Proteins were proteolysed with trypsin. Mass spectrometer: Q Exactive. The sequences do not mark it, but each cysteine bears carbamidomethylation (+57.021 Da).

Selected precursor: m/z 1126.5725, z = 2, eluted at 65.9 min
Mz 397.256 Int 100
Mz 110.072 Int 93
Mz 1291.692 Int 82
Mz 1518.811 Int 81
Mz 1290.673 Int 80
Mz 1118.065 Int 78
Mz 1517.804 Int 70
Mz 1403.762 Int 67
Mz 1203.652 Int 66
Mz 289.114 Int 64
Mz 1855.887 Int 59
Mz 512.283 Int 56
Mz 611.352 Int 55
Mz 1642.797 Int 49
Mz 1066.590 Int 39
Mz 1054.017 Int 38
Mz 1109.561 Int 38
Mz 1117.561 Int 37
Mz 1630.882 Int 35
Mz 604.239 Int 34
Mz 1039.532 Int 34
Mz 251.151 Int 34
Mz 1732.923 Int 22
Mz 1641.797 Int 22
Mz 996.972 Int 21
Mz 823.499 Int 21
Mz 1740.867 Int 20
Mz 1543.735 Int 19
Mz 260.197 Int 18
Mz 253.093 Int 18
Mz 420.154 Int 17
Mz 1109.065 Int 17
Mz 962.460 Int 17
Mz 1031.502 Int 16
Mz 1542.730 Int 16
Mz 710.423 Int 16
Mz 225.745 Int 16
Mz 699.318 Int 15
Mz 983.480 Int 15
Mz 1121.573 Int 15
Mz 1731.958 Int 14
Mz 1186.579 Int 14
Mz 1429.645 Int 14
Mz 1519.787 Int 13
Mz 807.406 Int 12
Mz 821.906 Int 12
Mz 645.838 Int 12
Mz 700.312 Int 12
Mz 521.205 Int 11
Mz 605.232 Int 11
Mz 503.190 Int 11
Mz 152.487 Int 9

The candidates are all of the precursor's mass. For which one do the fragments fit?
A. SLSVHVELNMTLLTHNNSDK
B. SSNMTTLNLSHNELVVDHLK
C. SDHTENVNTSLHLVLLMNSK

Which one? B, SSNMTTLNLSHNELVVDHLK. b and y ions matched in the spectrum: 0 for A, 25 for B and 0 for C.

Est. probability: 0.99
Assignments:
mz,ion
110.072,imm H
251.151,HL internal
253.093,DH internal
260.197,y2
289.114,b3
397.256,y3
420.154,b4
503.190,b5-H2O
512.283,y4
521.205,b5
604.239,b6-H2O
605.232,b6-NH3
611.352,y5
645.838,y11++
710.423,y6
823.499,y7
962.460,b9
996.972,b18++
1031.502,b10-H2O
1039.532,y18++
1066.590,y9
1117.561,p-H2O++
1118.065,p-NH3++
1203.652,y10
1290.673,y11
1403.762,y12
1429.645,b13
1517.804,y13
1518.811,y13 isotope
1542.730,b14
1543.735,b14 isotope
1630.882,y14
1641.797,b15
1731.958,y15
1740.867,b16
1855.887,b17